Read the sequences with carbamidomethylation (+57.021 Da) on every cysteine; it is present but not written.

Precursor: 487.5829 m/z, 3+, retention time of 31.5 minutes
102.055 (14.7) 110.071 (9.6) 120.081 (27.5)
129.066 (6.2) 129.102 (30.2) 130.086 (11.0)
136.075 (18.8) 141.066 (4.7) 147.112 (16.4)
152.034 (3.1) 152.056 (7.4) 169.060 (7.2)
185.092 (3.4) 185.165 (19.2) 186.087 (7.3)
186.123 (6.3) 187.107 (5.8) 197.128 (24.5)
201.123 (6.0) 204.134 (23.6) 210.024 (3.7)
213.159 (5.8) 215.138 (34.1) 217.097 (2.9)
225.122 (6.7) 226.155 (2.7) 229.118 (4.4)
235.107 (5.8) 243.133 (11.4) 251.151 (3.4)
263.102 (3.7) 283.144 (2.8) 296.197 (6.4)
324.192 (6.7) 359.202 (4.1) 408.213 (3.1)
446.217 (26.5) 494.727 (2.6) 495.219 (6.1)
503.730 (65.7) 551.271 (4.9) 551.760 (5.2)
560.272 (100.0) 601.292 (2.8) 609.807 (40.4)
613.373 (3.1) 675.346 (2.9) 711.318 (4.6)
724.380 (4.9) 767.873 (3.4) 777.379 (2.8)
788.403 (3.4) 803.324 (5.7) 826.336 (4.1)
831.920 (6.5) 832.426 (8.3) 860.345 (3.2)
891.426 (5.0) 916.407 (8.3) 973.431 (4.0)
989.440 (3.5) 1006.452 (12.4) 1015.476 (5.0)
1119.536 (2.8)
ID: ELVLDNSRSNEGK
Est. probability: 0.99
Runners-up: none
Modified residues: none
Theoretical neutral mass: 1459.7267 Da
Explained intensity: 68%
Backbone bonds with an ion: 7 of 12
From protein: Acidic leucine-rich nuclear phosphoprotein 32 family member A (ANP32A, P39687)
Position in protein: 21-33
Precursor neutral mass: 1459.727 Da
Peaks accounted for:
102.055 (14.7)[a1] 110.071 (9.6)[unassigned] 120.081 (27.5)[unassigned]
129.066 (6.2)[unassigned] 129.102 (30.2)[y1-H2O] 130.086 (11.0)[y1-NH3]
136.075 (18.8)[unassigned] 141.066 (4.7)[unassigned] 147.112 (16.4)[y1]
152.034 (3.1)[unassigned] 152.056 (7.4)[unassigned] 169.060 (7.2)[unassigned]
185.092 (3.4)[unassigned] 185.165 (19.2)[internal-LV-CO] 186.087 (7.3)[unassigned]
186.123 (6.3)[y2-H2O] 187.107 (5.8)[y2-NH3] 197.128 (24.5)[unassigned]
201.123 (6.0)[internal-LD-CO] 204.134 (23.6)[y2] 210.024 (3.7)[unassigned]
213.159 (5.8)[internal-LV] 215.138 (34.1)[a2] 217.097 (2.9)[unassigned]
225.122 (6.7)[b2-H2O] 226.155 (2.7)[unassigned] 229.118 (4.4)[internal-LD]
235.107 (5.8)[unassigned] 243.133 (11.4)[b2] 251.151 (3.4)[unassigned]
263.102 (3.7)[unassigned] 283.144 (2.8)[unassigned] 296.197 (6.4)[unassigned]
324.192 (6.7)[b3-H2O] 359.202 (4.1)[unassigned] 408.213 (3.1)[unassigned]
446.217 (26.5)[y8++] 494.727 (2.6)[y9-H2O++] 495.219 (6.1)[y9-NH3++]
503.730 (65.7)[y9++] 551.271 (4.9)[y10-H2O++] 551.760 (5.2)[y10-NH3++]
560.272 (100.0)[y10++] 601.292 (2.8)[y11-NH3++] 609.807 (40.4)[y11++]
613.373 (3.1)[unassigned] 675.346 (2.9)[unassigned] 711.318 (4.6)[unassigned]
724.380 (4.9)[unassigned] 767.873 (3.4)[unassigned] 777.379 (2.8)[y7]
788.403 (3.4)[unassigned] 803.324 (5.7)[unassigned] 826.336 (4.1)[unassigned]
831.920 (6.5)[unassigned] 832.426 (8.3)[unassigned] 860.345 (3.2)[unassigned]
891.426 (5.0)[y8] 916.407 (8.3)[unassigned] 973.431 (4.0)[unassigned]
989.440 (3.5)[unassigned] 1006.452 (12.4)[y9] 1015.476 (5.0)[unassigned]
1119.536 (2.8)[y10]

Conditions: The biological material was derived from Homo sapiens. Sample conditions: material: brain; extract: sarkosyl-insoluble fraction; method: label-free LC-MS/MS, Q Exactive Plus. Cleavage enzyme: trypsin. How were the ions fragmented? By HCD.